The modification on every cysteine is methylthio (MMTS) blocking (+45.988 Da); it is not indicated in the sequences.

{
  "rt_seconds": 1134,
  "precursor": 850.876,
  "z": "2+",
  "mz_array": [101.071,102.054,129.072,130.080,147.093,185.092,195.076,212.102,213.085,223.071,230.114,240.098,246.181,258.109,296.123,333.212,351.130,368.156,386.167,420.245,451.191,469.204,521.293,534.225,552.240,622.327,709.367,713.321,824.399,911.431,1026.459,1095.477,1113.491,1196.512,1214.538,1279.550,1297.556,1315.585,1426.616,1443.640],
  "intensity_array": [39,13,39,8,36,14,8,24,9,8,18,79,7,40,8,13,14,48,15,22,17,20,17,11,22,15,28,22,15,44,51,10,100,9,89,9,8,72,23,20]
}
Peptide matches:
1. EQQTTSDSDSTTSSVK - confident
Mods: none
Molecular formula: C65H109N19O34
Bond coverage: 12 of 15
Neutral mass: 1699.737 Da
Stretches of unproven order: E1-Q2, S10-T11, V15-K16
Annotated peaks: 101.071 Q immonium, 102.054 a1, 230.114 a2, 240.098 b2-H2O, 246.181 y2, 258.109 b2, 333.212 y3, 368.156 b3-H2O, 386.167 b3, 420.245 y4, 469.204 b4-H2O, 521.293 y5, 709.367 y7, 713.321 y14-H2O^2, 824.399 y8, 911.431 y9, 1026.459 y10, 1095.477 y11-H2O, 1113.491 y11, 1214.538 y12, 1315.585 y13, 1426.616 y14-NH3, 1443.640 y14

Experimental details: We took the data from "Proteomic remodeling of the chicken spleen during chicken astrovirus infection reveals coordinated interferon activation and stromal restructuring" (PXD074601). Sample: Gallus gallus. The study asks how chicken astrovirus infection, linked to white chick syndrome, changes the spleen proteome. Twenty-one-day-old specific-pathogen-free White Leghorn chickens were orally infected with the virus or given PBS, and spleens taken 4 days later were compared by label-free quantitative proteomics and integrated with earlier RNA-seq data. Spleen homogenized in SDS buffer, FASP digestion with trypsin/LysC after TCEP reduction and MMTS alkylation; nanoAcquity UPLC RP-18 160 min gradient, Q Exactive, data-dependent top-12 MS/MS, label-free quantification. Conditions of this sample: strain: specific-pathogen-free White Leghorn; material: spleen; time: 4 days post-infection. Digestion was done with trypsin. Instrument | Q Exactive.